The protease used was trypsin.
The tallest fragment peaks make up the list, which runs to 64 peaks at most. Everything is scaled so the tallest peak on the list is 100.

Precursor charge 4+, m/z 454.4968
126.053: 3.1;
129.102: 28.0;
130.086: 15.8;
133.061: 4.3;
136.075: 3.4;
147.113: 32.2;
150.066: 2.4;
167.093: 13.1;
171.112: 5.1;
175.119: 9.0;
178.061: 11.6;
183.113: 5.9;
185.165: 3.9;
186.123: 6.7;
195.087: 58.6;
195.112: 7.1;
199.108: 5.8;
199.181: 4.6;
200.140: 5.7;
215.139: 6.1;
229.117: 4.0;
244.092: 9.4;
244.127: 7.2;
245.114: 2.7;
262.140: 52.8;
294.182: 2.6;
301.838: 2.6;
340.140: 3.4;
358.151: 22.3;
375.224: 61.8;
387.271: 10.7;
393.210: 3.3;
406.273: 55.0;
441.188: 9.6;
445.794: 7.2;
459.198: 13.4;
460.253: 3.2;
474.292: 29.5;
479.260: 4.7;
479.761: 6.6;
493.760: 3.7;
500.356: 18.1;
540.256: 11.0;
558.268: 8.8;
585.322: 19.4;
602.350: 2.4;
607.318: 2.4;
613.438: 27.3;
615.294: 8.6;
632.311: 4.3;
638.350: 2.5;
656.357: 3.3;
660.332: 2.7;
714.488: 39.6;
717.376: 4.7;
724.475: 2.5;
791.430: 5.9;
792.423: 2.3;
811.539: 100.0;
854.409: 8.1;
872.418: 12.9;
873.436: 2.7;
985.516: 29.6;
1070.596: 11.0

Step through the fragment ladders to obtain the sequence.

The precursor ion (m/z 454.4968, charge 4+) has a neutral mass of 1813.958 Da.

y series from the C-terminal end, starting value H2O + H+ (19.018):
y1 147.113: +128.095 = K
y2 262.140: +115.027 = D
y3 375.224: +113.084 = L/I
y4 474.292: +99.068 = V
y5 602.350: +128.058 = Q
y6 717.376: +115.026 = D
Delta (MH+ - last y): 1097.59 = a gap that this step does not resolve

The b series is read from the N-terminus and starts from a proton (1.007):
b2 195.087: +194.080 = a gap that fits G + H (order open)
b3 358.151: +163.064 = Y
b4 459.198: +101.047 = T
b5 558.268: +99.070 = V
b6 615.294: +57.026 = G
b8 872.418: +257.124 = a gap that fits A + W, or E + K (order open)
b9 985.516: +113.098 = L/I

From b 985.516, y 717.376 and the neutral mass: 113.08 = L/I

Partial sequence: [gap 194.080]YTVG[gap 257.124]LLDQVLDK. Mass does not tell L from I, so L stands for either.

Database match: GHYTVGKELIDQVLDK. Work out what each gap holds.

GH weighs 194.080, for the gap of 194.080.
KE weighs 257.138, for the gap of 257.124.
Total: 1813.957 Da calculated, 1813.958 Da from the precursor.

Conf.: near certain
Interpreted peaks:
147.113 y1
262.140 y2
375.224 y3
474.292 y4
602.350 y5
717.376 y6
195.087 b2
358.151 b3
459.198 b4
558.268 b5
615.294 b6
872.418 b8
985.516 b9
607.318 b11²⁺
129.102 y1-H2O
130.086 y1-NH3
244.127 y2-H2O
245.114 y2-NH3
585.322 y5-NH3
340.140 b3-H2O
441.188 b4-H2O
540.256 b5-H2O
854.409 b8-H2O
167.093 a2
186.123 int(GK)
229.117 int(ID)
244.092 int(DQ)
136.075 immonium Y
Apparently also in the isolation window: PPTLILVR/2 at m/z 454.80, with y1 175.119, b2 195.112, y3 387.271, y4 500.356, y5 613.438, y6 714.488, y7 811.539